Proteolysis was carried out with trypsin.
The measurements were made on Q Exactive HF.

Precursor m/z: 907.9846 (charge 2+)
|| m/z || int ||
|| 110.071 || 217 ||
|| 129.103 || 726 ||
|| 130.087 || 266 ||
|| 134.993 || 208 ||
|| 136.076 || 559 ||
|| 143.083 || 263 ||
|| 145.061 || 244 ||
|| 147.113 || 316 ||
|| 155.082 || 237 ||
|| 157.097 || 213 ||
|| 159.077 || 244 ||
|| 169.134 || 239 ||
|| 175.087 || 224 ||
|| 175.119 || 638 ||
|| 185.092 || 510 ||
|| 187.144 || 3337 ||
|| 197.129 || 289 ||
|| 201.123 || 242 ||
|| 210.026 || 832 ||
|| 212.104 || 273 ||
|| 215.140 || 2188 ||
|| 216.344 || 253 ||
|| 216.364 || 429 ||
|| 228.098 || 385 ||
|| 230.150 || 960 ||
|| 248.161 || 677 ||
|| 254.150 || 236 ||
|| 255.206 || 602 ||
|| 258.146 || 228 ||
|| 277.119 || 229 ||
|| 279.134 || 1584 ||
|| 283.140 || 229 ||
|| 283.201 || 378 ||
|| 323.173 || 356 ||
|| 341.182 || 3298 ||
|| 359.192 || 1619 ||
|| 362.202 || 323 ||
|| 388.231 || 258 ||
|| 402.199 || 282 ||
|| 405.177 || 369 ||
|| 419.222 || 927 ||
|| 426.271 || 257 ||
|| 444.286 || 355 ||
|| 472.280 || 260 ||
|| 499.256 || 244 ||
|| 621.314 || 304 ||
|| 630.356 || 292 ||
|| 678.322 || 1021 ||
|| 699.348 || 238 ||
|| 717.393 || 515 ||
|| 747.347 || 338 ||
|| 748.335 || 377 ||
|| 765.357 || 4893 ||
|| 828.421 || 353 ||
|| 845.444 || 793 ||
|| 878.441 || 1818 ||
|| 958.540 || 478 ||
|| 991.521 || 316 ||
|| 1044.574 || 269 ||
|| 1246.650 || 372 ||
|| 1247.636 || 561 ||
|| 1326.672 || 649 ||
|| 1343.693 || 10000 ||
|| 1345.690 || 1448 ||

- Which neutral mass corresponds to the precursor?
  Subtract 1.00728 from the m/z and multiply the result by 2: 1813.955 Da.

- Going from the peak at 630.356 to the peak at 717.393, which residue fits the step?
  For a gap of 87.037, the match is serine (S), with residue mass 87.032.

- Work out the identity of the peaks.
  175.119 is y1; 388.231 is y3; 630.356 is y5; 717.393 is y6; 845.444 is y7; 958.540 is y8; 1246.650 is y11; 1343.693 is y12; 215.140 is b2; 359.192 is b4; 472.280 is b5; 499.256 is y4-H2O; 828.421 is y7-NH3; 1326.672 is y12-NH3; 197.129 is b2-H2O; 341.182 is b4-H2O; 187.144 is a2; 145.061 is internal-SG; 157.097 is internal-PS-CO; 185.092 is internal-PS; 201.123 is internal-IS; 258.146 is internal-ISG; 402.199 is internal-SSNI

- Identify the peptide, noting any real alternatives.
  {"TISGIPSSNIQSLEVNR": 0.99}

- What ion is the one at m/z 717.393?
  That peak, m/z 717.393, is y6: the last 6 residues (SLEVNR), charge 1+.

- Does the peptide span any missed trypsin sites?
  No missed cleavages.

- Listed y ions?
  y1, y3, y5, y6, y7, y8, y11 and y12.